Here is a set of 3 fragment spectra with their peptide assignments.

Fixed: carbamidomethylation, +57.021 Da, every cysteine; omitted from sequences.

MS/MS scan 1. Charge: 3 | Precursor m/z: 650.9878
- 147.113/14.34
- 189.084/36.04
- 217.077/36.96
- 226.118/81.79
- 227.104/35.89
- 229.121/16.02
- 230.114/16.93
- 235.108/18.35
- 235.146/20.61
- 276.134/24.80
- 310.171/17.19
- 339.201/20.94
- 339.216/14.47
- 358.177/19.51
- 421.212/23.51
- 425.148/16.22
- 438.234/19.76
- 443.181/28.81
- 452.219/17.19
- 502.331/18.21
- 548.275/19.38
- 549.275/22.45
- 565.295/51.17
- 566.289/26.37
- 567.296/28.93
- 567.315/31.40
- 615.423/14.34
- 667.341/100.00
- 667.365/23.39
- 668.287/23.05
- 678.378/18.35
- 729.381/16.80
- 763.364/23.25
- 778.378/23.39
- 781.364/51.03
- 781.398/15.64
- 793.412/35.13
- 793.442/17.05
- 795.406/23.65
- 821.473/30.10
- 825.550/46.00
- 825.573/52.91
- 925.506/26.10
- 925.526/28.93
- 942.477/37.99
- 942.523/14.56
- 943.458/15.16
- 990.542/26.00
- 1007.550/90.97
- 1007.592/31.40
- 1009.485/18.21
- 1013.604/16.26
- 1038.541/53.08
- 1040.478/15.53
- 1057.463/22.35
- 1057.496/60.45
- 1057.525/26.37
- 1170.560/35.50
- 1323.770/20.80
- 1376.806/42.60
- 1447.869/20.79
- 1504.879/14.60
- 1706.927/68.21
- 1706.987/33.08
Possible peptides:
* SEPEPQILDFQTQQYK, probability 0.99
Modifications: none | Intensity explained: 38% | Observed mass: 1949.942 Da
Annotation:
147.113  y1
189.084  a2
310.171  y2
339.201  internal-PQI
421.212  y3-NH3
438.234  y3
443.181  b4
549.275  y4-NH3
565.295  internal-PEPQI
566.289  y4
567.315  internal-PQILD
667.341  y5
668.287  b6
678.378  internal-PEPQIL
763.364  b7-H2O
778.378  y6-NH3
781.364  b7
795.406  y6
942.477  y7
1009.485  b9
1040.478  y8-NH3
1057.496  y8
1170.560  y9

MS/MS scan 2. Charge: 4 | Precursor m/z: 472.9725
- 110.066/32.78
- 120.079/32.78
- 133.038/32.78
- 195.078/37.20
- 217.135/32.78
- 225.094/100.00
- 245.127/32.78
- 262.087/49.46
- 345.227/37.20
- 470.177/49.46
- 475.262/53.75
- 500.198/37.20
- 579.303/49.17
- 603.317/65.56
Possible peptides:
* HSMNPFCEIAVEEAVR, probability 0.90
Modifications: only the fixed ones | Intensity explained: 55% | Observed mass: 1887.861 Da
Annotation:
120.079  imm F
217.135  internal-PF-CO
225.094  b2
245.127  internal-PF
345.227  y3
470.177  b4
603.317  y5

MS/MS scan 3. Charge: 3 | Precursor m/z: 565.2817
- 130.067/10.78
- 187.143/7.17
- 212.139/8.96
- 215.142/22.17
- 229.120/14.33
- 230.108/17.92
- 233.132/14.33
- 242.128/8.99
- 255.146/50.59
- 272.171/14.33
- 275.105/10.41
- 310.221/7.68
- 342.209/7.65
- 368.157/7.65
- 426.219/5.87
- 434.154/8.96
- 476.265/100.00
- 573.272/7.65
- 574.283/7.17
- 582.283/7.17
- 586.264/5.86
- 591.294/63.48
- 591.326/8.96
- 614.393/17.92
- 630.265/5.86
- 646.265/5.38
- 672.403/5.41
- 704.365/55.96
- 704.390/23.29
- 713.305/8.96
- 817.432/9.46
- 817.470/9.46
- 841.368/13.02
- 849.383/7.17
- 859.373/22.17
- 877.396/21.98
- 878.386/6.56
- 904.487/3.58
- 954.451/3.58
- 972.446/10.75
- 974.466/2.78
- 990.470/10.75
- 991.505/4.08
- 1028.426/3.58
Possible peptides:
* TLTQCSWLLDGFPR, probability 0.90
Modifications: only the fixed ones | Intensity explained: 64% | Protein: GTP:AMP phosphotransferase AK3, mitochondrial (Ak3, Q9WTP7) | Observed mass: 1692.823 Da
Annotation:
187.143  a2
215.142  b2
229.120  internal-LD
255.146  y2-NH3
272.171  y2
434.154  internal-CSW
476.265  y4
573.272  y5-H2O
586.264  b5-H2O
591.294  y5
704.365  y6
817.470  y7
859.373  b7-H2O
877.396  b7
972.446  b8-H2O
990.470  b8

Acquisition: Biological source: Mus musculus. Enzyme: trypsin. Run on TripleTOF 5600.